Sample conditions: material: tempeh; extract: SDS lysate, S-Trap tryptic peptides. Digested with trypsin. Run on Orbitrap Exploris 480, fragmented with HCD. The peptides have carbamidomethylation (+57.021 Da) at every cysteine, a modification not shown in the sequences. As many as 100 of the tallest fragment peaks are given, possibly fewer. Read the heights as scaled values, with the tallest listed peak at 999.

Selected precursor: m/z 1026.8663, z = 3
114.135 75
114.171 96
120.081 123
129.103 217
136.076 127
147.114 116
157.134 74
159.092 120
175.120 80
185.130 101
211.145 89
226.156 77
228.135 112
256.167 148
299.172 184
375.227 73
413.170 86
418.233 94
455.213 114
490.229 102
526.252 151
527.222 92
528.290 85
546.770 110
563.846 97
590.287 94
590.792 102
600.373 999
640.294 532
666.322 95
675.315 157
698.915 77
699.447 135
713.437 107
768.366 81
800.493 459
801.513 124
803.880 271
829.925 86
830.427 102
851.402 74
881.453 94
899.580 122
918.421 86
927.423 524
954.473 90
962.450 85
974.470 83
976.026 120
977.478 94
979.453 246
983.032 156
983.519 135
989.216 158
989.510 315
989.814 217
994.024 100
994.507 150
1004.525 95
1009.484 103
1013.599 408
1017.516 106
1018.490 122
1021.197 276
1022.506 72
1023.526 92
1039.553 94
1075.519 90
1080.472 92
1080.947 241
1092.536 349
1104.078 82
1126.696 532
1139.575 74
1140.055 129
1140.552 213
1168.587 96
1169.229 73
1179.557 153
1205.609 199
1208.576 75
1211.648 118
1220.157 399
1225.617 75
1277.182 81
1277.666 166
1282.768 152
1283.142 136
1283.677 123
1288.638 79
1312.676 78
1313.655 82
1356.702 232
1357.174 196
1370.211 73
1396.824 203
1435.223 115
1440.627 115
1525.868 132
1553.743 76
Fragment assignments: 147.114 y1 +K | 375.227 y3 +VE | 600.373 y5 +PK | 699.447 y6 +V | 800.493 y7 +T | 1013.599 y9 +NV | 1126.696 y10 +L | 563.846 y10++ | 1282.768 y12 +GV | 1396.824 y13 +N | 698.915 y13++ | 1525.868 y14 +E | 994.024 y18++ | 1220.157 y22++ | 1277.182 y23++ +N | 1312.676 y24++ +A | 1370.211 y25++ +D | 211.145 b2 +LP | 455.213 b4 +ED | 526.252 b5 +A | 640.294 b6 +N | 851.402 b8 +PN | 979.453 b9 +Q | 1092.536 b10 +I | 1179.557 b11 +S | 1440.627 b13 +CT | 1553.743 b14 +L | 129.103 y1-H2O | 1211.648 y22-NH3++ | 1075.519 b10-NH3 | 1021.197 parent-NH3+++ | 226.156 int PK | 228.135 int LN | 413.170 int PEDA
Candidate: LPEDANPNQISCTLENGVLNVTVPKVEK
Certainty: strong
Other contenders: PLEDANPNQISCTLENGVLNVTVPKVEK (very weak)
These differ by one swap of neighbours.
Chemical formula: C132H220N36O46S; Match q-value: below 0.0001; Precursor neutral mass: 3077.577 Da